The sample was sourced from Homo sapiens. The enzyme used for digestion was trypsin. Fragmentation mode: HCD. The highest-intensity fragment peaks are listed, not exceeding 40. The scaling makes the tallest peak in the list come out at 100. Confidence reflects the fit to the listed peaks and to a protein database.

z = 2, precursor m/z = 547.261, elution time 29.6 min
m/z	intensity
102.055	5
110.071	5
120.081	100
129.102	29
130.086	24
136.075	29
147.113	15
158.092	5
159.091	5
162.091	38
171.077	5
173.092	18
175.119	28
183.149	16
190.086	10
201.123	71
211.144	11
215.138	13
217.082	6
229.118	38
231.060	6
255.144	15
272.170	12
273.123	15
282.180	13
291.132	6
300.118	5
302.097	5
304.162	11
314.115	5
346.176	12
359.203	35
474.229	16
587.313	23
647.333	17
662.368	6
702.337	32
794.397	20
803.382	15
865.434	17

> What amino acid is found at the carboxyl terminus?
R, that is, arginine.

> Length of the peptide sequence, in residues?
9 residues long.

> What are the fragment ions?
[(175.119, "y1"), (272.170, "y2"), (359.203, "y3"), (474.229, "y4"), (587.313, "y5"), (702.337, "y6"), (803.382, "y7"), (190.086, "b1"), (291.132, "b2"), (158.092, "y1-17"), (255.144, "y2-17"), (273.123, "b2-18"), (162.091, "a1"), (201.123, "internal-DL-28"), (217.082, "internal-TD"), (229.118, "internal-DL"), (300.118, "internal-DSP"), (120.081, "immonium F")]

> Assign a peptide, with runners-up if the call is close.
[+42.0106]-FTTDLDSPR (firm)

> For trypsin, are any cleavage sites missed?
The peptide contains none.

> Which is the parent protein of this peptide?
Tenascin (TNC, P24821), residues 1883 to 1891.

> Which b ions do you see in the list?
b1 and b2.

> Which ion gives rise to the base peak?
m/z: 120.081 | Ion: immonium F | Description: the immonium ion of phenylalanine